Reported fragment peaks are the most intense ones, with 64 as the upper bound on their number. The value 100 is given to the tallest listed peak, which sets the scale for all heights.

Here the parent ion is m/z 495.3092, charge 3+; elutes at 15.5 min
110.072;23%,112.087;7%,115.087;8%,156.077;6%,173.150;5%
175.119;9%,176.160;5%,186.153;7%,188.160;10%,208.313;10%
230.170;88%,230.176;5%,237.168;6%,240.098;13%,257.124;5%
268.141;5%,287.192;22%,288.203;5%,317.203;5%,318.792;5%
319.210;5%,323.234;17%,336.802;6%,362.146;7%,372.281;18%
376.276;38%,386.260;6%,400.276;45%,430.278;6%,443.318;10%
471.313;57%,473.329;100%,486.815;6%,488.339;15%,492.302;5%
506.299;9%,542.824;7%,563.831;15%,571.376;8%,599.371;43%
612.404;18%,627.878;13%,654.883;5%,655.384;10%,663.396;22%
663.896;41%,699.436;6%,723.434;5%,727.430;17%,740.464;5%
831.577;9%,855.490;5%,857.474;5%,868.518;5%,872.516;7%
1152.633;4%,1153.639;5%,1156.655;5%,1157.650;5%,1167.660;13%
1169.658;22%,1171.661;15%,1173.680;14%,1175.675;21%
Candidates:
#1 [TMT6plex]-GLAQQQRPK[TMT6plex], probability 0.99
Formula: C59[13C]8H116N18[15N]2O17; Calculated mass: 1482.9036 Da; Bond coverage: 8 of 8; Protein: Cyclin-A2 (CCNA2, P20248); Organism: Homo sapiens; Precursor neutral mass: 1482.906 Da
Annotation:
376.28  y1
473.33  y2
237.17  y2(2+)
542.82  y7(2+)
287.19  b1
400.28  b2
471.31  b3
599.37  b4
727.43  b5
855.49  b6
506.30  b7(2+)
612.40  y3-17
740.46  y4-17
868.52  y5-17
372.28  a2
443.32  a3
571.38  a4
699.44  a5
257.12  int QQ
112.09  R-17 immonium
230.17  whole tag

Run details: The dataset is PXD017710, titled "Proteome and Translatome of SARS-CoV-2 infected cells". The sample comes from Homo sapiens. The sample: run type: fraction series; material: cells; fraction: 7. Peptides were generated by digestion with trypsin. Acquisition details: instrument Q Exactive HF, fragmentation HCD.